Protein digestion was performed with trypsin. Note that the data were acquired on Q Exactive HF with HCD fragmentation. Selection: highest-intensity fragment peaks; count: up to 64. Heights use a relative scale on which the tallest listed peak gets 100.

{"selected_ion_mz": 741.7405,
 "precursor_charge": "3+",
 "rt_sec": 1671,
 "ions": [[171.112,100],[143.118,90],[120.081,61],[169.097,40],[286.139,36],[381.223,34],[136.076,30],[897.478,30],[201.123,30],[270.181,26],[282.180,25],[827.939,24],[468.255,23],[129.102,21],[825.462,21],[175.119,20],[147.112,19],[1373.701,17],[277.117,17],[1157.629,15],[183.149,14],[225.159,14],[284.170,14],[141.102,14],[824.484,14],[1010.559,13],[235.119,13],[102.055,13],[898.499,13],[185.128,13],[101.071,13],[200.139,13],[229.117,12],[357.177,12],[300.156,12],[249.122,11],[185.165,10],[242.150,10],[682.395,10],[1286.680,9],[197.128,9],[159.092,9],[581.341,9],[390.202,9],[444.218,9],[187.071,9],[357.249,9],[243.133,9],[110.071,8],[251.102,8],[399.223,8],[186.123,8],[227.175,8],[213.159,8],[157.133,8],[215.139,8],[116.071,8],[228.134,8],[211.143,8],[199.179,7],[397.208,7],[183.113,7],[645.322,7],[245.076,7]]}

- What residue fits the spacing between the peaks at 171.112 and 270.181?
  It works out to 99.069, which fits valine (V) (residue mass 99.068).

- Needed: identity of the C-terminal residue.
  K, that is, lysine.

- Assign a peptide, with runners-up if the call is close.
  VAVADLPALSEFISQTLSPHK, probability 0.99

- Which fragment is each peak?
  y1 147.11
y2 284.17
y3 381.22
y4 468.26
y5 581.34
y8 897.48
y9 1010.56
y10 1157.63
y11 1286.68
y12 1373.70
y15^2 827.94
b2 171.11
b3 270.18
y1-H2O 129.10
a2 143.12
internal PA-CO 141.10
internal AL-CO 157.13
internal PA 169.10
internal LS-H2O 183.11
internal LP-CO 183.15
internal AL 185.13
internal AD 187.07
internal TL-H2O 197.13
internal LS 201.12
internal LP 211.14
internal TL 215.14
internal DL 229.12
internal PH 235.12
internal AVA 242.15
internal EF-CO 249.12
internal EF 277.12
internal LPA 282.18
internal VAD 286.14
internal ADL 300.16
internal AVAD 357.18
internal EFI 390.20
internal ADLP 397.21
internal VADL 399.22
internal PALSEF 645.32
immonium Q 101.07
immonium E 102.06
immonium H 110.07
immonium F 120.08

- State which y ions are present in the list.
  y1, y2, y3, y4, y5, y8, y9, y10, y11, y12 and y15.

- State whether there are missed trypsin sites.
  The peptide contains none.